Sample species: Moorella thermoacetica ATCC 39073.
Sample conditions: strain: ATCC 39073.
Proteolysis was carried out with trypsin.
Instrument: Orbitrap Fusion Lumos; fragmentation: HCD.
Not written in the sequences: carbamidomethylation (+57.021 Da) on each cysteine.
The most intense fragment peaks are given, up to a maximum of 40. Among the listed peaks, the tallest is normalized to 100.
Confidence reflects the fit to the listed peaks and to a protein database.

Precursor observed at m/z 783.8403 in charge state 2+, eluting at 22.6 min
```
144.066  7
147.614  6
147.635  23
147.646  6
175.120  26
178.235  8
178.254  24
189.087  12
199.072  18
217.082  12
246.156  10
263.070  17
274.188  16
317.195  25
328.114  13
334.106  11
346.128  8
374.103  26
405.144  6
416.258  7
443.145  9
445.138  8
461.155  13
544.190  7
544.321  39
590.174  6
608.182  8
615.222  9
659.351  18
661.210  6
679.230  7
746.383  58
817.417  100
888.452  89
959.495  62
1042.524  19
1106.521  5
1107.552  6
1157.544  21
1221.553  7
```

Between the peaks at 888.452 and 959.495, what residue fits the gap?
The residue mass of alanine (A) is 71.037, which matches the gap of 71.043.

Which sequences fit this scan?
DTEDM[+15.9949]AAASDQVAAR (confidence 99%)

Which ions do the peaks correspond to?
y1 at 175.120 | a2 at 189.087 | b2-H2O at 199.072 | b2 at 217.082 | y2 at 246.156 | int. DM[+15.9949] at 263.070 | y3 at 317.195 | b3-H2O at 328.114 | int. DM[+15.9949]A at 334.106 | b3 at 346.128 | int. DM[+15.9949]AA at 405.144 | y4 at 416.258 | b4-H2O at 443.145 | b4 at 461.155 | b5-CH4SO at 544.190 | y5 at 544.321 | b5-H2O at 590.174 | b5 at 608.182 | b6-CH4SO at 615.222 | y6 at 659.351 | b6-H2O at 661.210 | b6 at 679.230 | y7 at 746.383 | y8 at 817.417 | y9 at 888.452 | y10 at 959.495 | y11-CH4SO at 1042.524 | y11 at 1106.521 | y12 at 1221.553

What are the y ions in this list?
y1, y2, y3, y4, y5, y6, y7, y8, y9, y10, y11 and y12.

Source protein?
Methyl-accepting chemotaxis sensory transducer (Moth_0740, Q2RKI1), residues 359 to 373; number of other genes with the same peptide: 2.

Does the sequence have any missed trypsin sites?
No missed cleavages.